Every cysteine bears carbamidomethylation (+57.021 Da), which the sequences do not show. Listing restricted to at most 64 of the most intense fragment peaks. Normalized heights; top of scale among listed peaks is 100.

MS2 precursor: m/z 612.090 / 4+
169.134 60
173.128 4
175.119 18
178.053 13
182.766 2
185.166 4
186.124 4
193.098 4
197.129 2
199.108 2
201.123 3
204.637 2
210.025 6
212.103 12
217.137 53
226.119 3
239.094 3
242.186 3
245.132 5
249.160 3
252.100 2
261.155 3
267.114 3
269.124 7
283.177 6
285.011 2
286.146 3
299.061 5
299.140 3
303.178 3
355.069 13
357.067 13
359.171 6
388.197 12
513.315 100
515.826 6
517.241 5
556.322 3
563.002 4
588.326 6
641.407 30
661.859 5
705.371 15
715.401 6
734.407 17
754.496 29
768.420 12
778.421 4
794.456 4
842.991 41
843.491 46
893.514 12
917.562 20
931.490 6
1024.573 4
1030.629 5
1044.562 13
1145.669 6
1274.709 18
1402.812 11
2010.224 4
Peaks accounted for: 175.119 is y1; 303.178 is y2; 513.315 is y4; 641.407 is y5; 754.496 is y6; 917.562 is y7; 515.826 is y8^2; 1145.669 is y9; 1274.709 is y10; 1402.812 is y11; 842.991 is y14^2; 893.514 is y15^2; 715.401 is y18^3; 734.407 is y19^3; 245.132 is b2; 217.137 is a2; 186.124 is int GK; 199.108 is int TP; 212.103 is int PN; 242.186 is int IK; 269.124 is int GPN; 283.177 is int PGK; 359.171 is int PNF; 843.491 is y14^2 13C
Likeliest peptide: IMGPNFTPGKKEDLYIKPIQR - weak, 50% or IMGPNFTPGKKEDLYLKPIQR - weak, 50%
The I/L forms fit the peaks equally well.
Precursor neutral mass: 2444.331 Da

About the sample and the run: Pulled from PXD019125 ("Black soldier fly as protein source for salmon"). The sample material stems from Salmo salar. Sample details: material: skin mucus; time: 7 weeks of feeding. Enzyme used for proteolysis: trypsin. The mass spectrometer used was Q Exactive, with HCD as the fragmentation method.